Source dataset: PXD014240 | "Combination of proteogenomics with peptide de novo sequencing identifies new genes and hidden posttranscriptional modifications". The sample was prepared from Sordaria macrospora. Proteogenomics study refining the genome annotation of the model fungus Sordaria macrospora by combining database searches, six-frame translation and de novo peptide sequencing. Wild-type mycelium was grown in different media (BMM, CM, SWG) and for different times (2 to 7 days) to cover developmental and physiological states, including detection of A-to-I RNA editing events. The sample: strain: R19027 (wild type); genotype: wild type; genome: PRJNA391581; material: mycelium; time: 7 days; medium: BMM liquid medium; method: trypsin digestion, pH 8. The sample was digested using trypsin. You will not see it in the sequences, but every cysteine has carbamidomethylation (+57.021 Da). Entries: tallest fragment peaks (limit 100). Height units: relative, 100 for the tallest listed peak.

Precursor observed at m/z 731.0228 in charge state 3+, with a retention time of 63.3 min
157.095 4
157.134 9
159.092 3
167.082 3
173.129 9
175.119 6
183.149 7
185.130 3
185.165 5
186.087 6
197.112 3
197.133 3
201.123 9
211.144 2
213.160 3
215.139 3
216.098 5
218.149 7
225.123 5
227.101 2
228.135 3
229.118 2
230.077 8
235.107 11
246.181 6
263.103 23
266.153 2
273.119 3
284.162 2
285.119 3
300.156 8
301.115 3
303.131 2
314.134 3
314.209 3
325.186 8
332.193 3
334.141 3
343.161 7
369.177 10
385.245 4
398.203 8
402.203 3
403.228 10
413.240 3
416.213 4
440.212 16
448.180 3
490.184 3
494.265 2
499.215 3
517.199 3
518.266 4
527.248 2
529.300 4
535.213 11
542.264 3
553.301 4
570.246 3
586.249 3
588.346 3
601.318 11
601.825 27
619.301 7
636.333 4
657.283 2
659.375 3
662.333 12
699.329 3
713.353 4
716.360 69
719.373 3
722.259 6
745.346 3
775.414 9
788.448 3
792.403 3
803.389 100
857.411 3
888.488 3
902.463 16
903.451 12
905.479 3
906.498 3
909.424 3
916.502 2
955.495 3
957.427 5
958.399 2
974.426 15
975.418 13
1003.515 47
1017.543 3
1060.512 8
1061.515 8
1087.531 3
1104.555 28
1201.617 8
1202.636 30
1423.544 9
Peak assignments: 218.15 (y2 +AK), 332.19 (y3 +N), 403.23 (y4 +A), 518.27 (y5 +N[Deamidated]), 619.30 (y6 +T), 716.36 (y7 +P), 803.39 (y8 +S), 402.20 (y8^2), 902.46 (y9 +V), 1003.52 (y10 +T), 1104.56 (y11 +T), 263.10 (b2 +FD), 334.14 (b3 +A), 448.18 (b4 +N), 535.21 (b5 +S), 745.35 (b7 +PI), 974.43 (b9 +ND), 201.12 (y2-NH3), 699.33 (y7-NH3), 1087.53 (y11-NH3), 517.20 (b5-H2O), 235.11 (a2), 183.15 (int PI-CO), 186.09 (int AN), 211.14 (int PI), 215.14 (int LT), 228.14 (int IN), 229.12 (int DL), 230.08 (int ND), 273.12 (int ANS), 284.16 (int VSP), 301.12 (int DAN), 314.13 (int PTN[Deamidated]), 325.19 (int PIN), 343.16 (int IND), 440.21 (int PIND), 499.22 (int PTN[Deamidated]AN), 553.30 (int PINDL)
Leading candidate: FDANSPINDLTTVSPTN[Deamidated]ANAK (confidence 98%)
Formula: C93H147N25O36 | Precursor mass error: +1.1 ppm | Cleavages seen: 16 of 20 | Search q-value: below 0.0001 | From protein: Uncharacterized protein (SMACR_08998, A0A8S9A0Z3) | Location: 108-128 | Organism: Sordaria macrospora | Measured neutral mass: 2190.047 Da | Residues the ladder does not order: F1-D2, P6-I7, N8-D9, A20-K21